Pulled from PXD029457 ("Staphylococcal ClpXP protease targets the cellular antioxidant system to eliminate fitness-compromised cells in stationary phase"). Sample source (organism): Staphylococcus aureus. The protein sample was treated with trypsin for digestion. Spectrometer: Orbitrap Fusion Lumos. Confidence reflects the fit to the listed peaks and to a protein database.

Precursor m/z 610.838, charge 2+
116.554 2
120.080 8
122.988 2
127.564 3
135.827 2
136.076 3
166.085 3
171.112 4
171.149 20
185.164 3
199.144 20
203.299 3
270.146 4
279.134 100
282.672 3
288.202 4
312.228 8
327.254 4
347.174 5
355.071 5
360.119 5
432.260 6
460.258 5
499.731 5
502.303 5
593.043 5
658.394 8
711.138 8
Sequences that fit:
  VVIFAAGIGNPY, 65%
Precursor neutral mass: 1219.661 Da
Annotated peaks:
116.554 2 unassigned
120.080 8 imm(F)
122.988 2 unassigned
127.564 3 unassigned
135.827 2 unassigned
136.076 3 imm(Y)
166.085 3 unassigned
171.112 4 int GI
171.149 20 a2
185.164 3 unassigned
199.144 20 b2
203.299 3 unassigned
270.146 4 unassigned
279.134 100 y2
282.672 3 unassigned
288.202 4 unassigned
312.228 8 b3
327.254 4 unassigned
347.174 5 int FAAG
355.071 5 unassigned
360.119 5 unassigned
432.260 6 unassigned
460.258 5 unassigned
499.731 5 unassigned
502.303 5 unassigned
593.043 5 unassigned
658.394 8 b7
711.138 8 unassigned